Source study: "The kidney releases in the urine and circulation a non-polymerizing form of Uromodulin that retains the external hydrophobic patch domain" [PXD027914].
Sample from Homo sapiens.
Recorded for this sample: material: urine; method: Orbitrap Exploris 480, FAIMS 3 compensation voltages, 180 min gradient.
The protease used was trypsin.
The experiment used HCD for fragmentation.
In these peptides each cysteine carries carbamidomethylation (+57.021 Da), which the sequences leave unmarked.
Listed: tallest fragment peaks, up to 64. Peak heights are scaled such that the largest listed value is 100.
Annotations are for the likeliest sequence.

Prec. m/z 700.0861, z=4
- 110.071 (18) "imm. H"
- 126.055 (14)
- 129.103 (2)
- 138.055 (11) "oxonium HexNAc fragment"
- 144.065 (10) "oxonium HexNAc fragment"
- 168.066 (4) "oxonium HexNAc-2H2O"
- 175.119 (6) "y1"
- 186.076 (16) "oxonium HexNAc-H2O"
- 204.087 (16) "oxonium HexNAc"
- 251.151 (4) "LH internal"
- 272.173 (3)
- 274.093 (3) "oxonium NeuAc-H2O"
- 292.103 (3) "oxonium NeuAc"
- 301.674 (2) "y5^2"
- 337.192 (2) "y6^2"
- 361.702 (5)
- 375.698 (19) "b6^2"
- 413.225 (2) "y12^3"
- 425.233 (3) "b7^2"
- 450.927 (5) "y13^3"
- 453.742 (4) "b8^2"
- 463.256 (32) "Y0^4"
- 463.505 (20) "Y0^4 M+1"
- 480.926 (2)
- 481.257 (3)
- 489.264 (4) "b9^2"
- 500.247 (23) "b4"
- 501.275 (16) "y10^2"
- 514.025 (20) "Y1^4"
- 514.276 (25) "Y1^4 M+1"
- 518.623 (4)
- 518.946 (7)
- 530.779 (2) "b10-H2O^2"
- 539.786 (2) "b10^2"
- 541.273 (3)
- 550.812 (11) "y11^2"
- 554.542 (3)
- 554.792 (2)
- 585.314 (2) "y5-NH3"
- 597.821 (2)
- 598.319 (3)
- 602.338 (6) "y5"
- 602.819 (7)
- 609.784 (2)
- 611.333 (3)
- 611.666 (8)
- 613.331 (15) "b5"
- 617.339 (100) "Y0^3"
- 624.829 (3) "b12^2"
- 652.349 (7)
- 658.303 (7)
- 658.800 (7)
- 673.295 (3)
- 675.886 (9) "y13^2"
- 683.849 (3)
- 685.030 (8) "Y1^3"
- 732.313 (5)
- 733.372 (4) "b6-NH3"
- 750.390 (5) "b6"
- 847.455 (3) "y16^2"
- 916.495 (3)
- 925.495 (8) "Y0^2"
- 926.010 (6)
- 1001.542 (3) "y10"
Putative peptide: RVEDLHVGATVAPSSRR and O-linked sugar of composition HexNAc1Hex1NeuAc2 (+947.323 Da), position not fixed by the fragments
Assignment confidence: highly likely
Not ruled out: none
Precursor neutral mass: 2796.315 Da